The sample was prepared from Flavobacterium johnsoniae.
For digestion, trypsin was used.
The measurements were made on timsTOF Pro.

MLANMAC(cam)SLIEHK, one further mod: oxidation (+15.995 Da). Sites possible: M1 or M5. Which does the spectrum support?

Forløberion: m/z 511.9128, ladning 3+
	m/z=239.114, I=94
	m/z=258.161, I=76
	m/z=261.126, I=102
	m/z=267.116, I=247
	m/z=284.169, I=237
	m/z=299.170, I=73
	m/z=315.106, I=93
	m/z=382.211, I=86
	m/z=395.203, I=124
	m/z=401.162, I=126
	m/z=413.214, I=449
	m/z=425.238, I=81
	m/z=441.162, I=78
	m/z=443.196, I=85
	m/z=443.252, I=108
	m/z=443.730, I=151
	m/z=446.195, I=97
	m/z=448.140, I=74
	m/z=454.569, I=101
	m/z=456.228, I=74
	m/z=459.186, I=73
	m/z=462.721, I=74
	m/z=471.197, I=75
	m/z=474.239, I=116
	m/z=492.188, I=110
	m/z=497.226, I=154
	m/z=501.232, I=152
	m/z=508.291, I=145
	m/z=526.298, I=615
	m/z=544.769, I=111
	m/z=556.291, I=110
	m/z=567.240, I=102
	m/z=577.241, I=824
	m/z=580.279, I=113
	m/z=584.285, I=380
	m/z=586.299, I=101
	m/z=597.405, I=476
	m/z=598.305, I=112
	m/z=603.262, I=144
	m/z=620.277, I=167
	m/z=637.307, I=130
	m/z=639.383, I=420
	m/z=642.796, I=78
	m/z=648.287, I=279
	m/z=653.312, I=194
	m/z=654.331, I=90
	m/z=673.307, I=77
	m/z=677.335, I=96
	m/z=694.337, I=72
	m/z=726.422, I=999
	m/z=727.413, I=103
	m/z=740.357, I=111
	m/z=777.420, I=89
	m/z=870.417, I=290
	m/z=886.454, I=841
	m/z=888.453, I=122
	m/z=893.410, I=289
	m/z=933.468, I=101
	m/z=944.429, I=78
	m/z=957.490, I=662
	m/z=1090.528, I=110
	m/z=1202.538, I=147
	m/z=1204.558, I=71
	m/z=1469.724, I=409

For b2 at 261.126, y9^2+ at 544.769 and y11^2+ at 637.307, M1 gives a match and placement on M5 gives none. The residue carrying it is M1: M(ox)LANMAC(cam)SLIEHK.

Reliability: high, 99%
Ions assigned: y2 +HK 284.169; y3 +E 413.214; y4 +I 526.298; y5 +L 639.383; y6 +S 726.422; y7 +C(cam) 886.454; y7^2+ 443.730; y8 +A 957.490; y9^2+ +M 544.769; y11^2+ +AN 637.307; b2 +M(ox)L 261.126; b5 +ANM 577.241; b6 +A 648.287; y3-H2O 395.203; y4-H2O 508.291; b4-CH4SO 382.211; b6-CH4SO 584.285; internal LAN 299.170; internal SLIE 443.252; internal C(cam)SLI 474.239